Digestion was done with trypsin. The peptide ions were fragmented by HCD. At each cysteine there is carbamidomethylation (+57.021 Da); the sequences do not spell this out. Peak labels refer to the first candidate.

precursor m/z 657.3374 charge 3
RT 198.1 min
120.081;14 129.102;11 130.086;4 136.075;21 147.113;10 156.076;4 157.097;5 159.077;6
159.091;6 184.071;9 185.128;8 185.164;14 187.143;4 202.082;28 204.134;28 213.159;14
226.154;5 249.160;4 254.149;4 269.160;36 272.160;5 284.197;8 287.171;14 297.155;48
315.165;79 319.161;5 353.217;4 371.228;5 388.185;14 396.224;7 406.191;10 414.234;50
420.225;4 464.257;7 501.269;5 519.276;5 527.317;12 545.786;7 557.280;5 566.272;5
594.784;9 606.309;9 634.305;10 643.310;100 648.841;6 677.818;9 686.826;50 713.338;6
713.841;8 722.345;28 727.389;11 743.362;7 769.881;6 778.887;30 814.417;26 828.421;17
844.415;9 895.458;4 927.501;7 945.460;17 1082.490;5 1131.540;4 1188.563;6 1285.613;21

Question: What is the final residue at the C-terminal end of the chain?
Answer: K (lysine).

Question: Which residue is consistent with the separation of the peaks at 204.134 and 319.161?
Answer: Gap of 115.027 observed, consistent with residue mass 115.027 for aspartate (D).

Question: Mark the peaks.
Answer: 129.102: y1-H2O, 130.086: y1-NH3, 147.113: y1, 159.077: int(AS), 159.091: imm W, 184.071: b2-H2O, 185.128: int(LA), 185.164: int(IV-CO), 202.082: b2, 204.134: y2, 213.159: int(IV), 254.149: int(LAS-H2O), 272.160: int(LAS), 284.197: int(VLA), 287.171: a3, 297.155: b3-H2O, 315.165: b3, 319.161: y3, 371.228: int(VLAS), 388.185: y4-H2O, 396.224: b4-H2O, 406.191: y4, 414.234: b4, 501.269: y5-H2O, 519.276: y5, 527.317: b5, 566.272: y10++, 594.784: y11++, 606.309: y6, 634.305: y12-H2O++, 643.310: y12++, 677.818: y13-H2O++, 686.826: y13++, 713.338: y14-H2O++, 713.841: y14-H2O++ isotope, 722.345: y14++, 743.362: y7, 769.881: y15-H2O++, 778.887: y15++, 828.421: y16++, 844.415: y8, 945.460: y9, 1131.540: y10, 1188.563: y11, 1285.613: y12

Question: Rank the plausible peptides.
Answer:
1. [Carbamyl]-GTIVLASPGWTTHSISDGK [0.99]

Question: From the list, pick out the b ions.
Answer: b2, b3, b4 and b5.

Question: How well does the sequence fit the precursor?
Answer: By calculation the m/z is 657.3374, which means an error of -0.1 ppm.

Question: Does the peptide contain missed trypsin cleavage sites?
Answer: None were missed.

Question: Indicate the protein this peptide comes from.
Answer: Prostaglandin reductase 1 (PTGR1, Q14914), residues 82 to 100.